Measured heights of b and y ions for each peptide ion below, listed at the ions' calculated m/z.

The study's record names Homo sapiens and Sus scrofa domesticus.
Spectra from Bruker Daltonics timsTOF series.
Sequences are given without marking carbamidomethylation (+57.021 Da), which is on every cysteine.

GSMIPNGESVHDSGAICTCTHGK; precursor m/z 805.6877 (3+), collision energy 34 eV
-----
1070.481 : 347 [y20^2+]
1013.939 : 757 [y19^2+]
976.434 : 219 [y8]
965.413 : 393 [y18^2+]
863.350 : 283 [y7]
720.315 : 364 [b15^2+]
486.238 : 456 [b5]
389.185 : 999 [b4]
276.101 : 554 [b3]
-----

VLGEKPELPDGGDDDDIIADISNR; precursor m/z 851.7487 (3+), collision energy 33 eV
-----
1227.585 : 380 [y23^2+]
1192.621 : 151 [b12]
1171.043 : 474 [y22^2+]
1142.532 : 223 [y21^2+]
1131.564 : 391 [y10]
1089.526 : 558 [b21^2+]
1078.578 : 100 [b10]
1032.984 : 374 [b20^2+]
1016.537 : 117 [y9]
1013.964 : 285 [y19^2+]
939.952 : 212 [b18^2+]
901.510 : 246 [y8]
883.410 : 508 [b17^2+]
866.498 : 218 [b8]
844.374 : 547 [y16^2+]
826.868 : 647 [b16^2+]
788.426 : 999 [y7]
769.354 : 312 [b15^2+]
753.414 : 257 [b7]
675.342 : 837 [y6]
623.799 : 307 [y11^2+]
604.305 : 754 [y5]
596.814 : 402 [b12^2+]
527.319 : 279 [b5]
489.278 : 491 [y4]
482.279 : 480 [b9^2+]
399.224 : 162 [b4]
377.211 : 363 [b7^2+]
376.194 : 312 [y3]
289.162 : 340 [y2]
270.181 : 424 [b3]
-----

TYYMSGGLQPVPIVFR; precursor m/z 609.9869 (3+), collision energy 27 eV
-----
1001.440 : 430 [b9]
873.381 : 390 [b8]
827.514 : 999 [y7]
782.421 : 609 [y14^2+]
760.297 : 480 [b7]
730.461 : 270 [y6]
631.393 : 739 [y5]
534.340 : 549 [y4]
428.182 : 899 [b3]
421.256 : 410 [y3]
316.200 : 100 [y5^2+]
-----

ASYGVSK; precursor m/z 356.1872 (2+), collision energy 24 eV
-----
640.330 : 999 [y6]
553.298 : 999 [y5]
390.235 : 741 [y4]
333.213 : 441 [y3]
234.145 : 674 [y2]
-----

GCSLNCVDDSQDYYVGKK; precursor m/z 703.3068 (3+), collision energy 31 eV
-----
1416.664 : 431 [y12]
1202.569 : 610 [y10]
1108.403 : 294 [b10]
1087.542 : 95 [y9]
945.931 : 778 [y16^2+]
902.415 : 789 [y15^2+]
872.451 : 610 [y7]
845.872 : 894 [y14^2+]
757.424 : 473 [y6]
708.836 : 999 [y12^2+]
692.249 : 294 [b6]
659.302 : 662 [y11^2+]
594.361 : 273 [y5]
544.275 : 841 [y9^2+]
332.229 : 421 [y3]
305.091 : 873 [b3]
218.059 : 915 [b2]
-----

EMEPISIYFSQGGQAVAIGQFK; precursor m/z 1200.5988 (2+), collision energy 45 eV
-----
1600.812 : 75 [y15]
1437.749 : 166 [y14]
1110.518 : 408 [b9]
1075.589 : 999 [y11]
963.449 : 408 [b8]
961.547 : 258 [y9]
833.488 : 383 [y8]
800.386 : 441 [b7]
762.451 : 608 [y7]
687.302 : 366 [b6]
663.382 : 433 [y6]
600.270 : 558 [b5]
592.345 : 366 [y5]
479.261 : 691 [y4]
422.240 : 533 [y3]
390.133 : 191 [b3]
294.181 : 533 [y2]
-----

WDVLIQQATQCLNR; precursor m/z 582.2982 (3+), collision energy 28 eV
-----
862.420 : 400 [y7]
791.383 : 752 [y6]
690.335 : 223 [y5]
562.277 : 364 [y4]
514.266 : 740 [b4]
402.246 : 717 [y3]
302.114 : 764 [b2]
289.162 : 999 [y2]
-----

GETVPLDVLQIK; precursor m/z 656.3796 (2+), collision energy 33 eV
-----
1052.562 : 237 [b10]
925.572 : 999 [y8]
828.519 : 144 [y7]
811.420 : 276 [b8]
715.435 : 304 [y6]
600.408 : 386 [y5]
597.324 : 304 [b6]
501.340 : 298 [y4]
288.119 : 618 [b3]
-----

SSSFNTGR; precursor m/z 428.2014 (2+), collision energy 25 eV
-----
768.363 : 283 [y7]
681.331 : 999 [y6]
594.299 : 367 [y5]
447.231 : 469 [y4]
333.188 : 305 [y3]
232.140 : 287 [y2]
-----

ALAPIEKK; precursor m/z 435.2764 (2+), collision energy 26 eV
-----
798.508 : 148 [y7]
685.424 : 411 [y6]
614.387 : 999 [y5]
517.334 : 119 [y4]
353.218 : 130 [b4]
256.166 : 167 [b3]
-----

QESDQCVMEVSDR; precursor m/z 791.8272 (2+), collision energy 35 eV
-----
1325.546 : 308 [y11]
1293.509 : 333 [b11]
1123.487 : 691 [y9]
995.428 : 484 [y8]
978.366 : 390 [b8]
847.325 : 302 [b7]
835.398 : 245 [y7]
736.329 : 999 [y6]
605.289 : 773 [y5]
588.226 : 540 [b5]
476.246 : 540 [y4]
460.167 : 308 [b4]
377.178 : 993 [y3]
345.140 : 314 [b3]
258.108 : 383 [b2]
-----